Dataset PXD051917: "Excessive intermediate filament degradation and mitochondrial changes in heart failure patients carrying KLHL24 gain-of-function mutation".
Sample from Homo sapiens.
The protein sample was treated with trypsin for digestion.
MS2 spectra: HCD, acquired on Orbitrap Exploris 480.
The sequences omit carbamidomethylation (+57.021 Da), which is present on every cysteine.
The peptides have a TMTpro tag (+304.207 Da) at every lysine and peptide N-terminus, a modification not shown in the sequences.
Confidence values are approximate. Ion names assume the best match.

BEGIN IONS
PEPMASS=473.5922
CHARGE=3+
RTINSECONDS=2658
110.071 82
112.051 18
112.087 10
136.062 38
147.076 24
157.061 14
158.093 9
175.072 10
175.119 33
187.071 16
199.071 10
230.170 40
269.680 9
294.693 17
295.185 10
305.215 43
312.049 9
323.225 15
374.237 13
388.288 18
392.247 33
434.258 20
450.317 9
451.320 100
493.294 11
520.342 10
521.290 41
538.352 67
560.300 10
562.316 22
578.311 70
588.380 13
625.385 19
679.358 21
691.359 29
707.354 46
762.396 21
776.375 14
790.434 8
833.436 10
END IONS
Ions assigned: 451.320: y1 +K | 538.352: y2 +S | 269.680: y2 2+ | 625.385: y3 +S | 392.247: b1 +S | 521.290: b2 +E | 578.311: b3 +G | 707.354: b4 +E | 520.342: y2-H2O | 560.300: b3-H2O | 776.375: b5-H2O | 493.294: a2 | 679.358: a4 | 147.076: internal-SS-CO | 157.061: internal-SS-H2O | 175.072: internal-SS | 187.071: internal-EG | 305.215: intact tag
Interpretation: SEGESSSK
Assignment confidence: very high
Runners-up: n/a
Chemical formula: C46[13C]14H101N11[15N]4O23 | Precursor mass error: +0.1 ppm | Share of listed intensity explained: 55% | Cleavages seen: 7 of 7 | Taxon: Homo sapiens | Neutral mass: 1417.755 Da | Order not shown by the fragments: none